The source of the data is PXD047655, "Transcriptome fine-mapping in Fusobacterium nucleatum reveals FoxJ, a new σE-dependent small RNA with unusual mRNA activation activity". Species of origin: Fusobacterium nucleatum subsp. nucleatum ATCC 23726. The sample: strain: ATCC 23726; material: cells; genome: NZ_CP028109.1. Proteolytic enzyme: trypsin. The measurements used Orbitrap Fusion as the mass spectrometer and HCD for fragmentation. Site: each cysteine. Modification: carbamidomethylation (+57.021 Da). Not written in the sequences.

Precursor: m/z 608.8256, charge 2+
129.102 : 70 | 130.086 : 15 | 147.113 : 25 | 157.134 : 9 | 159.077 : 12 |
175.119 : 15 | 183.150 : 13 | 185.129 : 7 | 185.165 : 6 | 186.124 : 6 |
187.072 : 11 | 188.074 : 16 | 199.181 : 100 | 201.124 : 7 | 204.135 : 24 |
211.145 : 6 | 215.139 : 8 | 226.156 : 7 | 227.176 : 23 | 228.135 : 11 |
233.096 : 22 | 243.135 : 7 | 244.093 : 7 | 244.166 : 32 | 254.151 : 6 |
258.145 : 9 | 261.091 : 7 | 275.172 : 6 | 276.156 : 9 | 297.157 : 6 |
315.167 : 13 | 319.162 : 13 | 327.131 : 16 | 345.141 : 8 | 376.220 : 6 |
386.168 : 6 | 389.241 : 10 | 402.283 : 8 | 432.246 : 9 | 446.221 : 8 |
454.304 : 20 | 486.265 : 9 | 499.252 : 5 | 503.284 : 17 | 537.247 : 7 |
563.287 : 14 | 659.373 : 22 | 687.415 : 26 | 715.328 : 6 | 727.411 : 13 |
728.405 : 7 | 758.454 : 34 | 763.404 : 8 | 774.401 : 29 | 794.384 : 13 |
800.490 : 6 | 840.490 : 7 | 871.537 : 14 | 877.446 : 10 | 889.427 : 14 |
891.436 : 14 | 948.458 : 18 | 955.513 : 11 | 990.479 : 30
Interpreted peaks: y1 +K at 147.113, y2 +E at 276.156, y3 +I at 389.241, y4 +N at 503.284, y6 +GV at 659.373, y7 +N[Deamidated] at 774.401, y8 +D at 889.427, y9 +T at 990.479, b2 +LI at 227.176, y1-H2O at 129.102, y1-NH3 at 130.086, y2-H2O at 258.145, a2 at 199.181, int(N[Deamidated]GVN) at 386.168
Top candidate: LITDN[Deamidated]GVNIEK [high]
Intensity explained: 40%
Backbone bonds with an ion: 8 of 10
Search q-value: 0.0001
Neutral mass: 1215.637 Da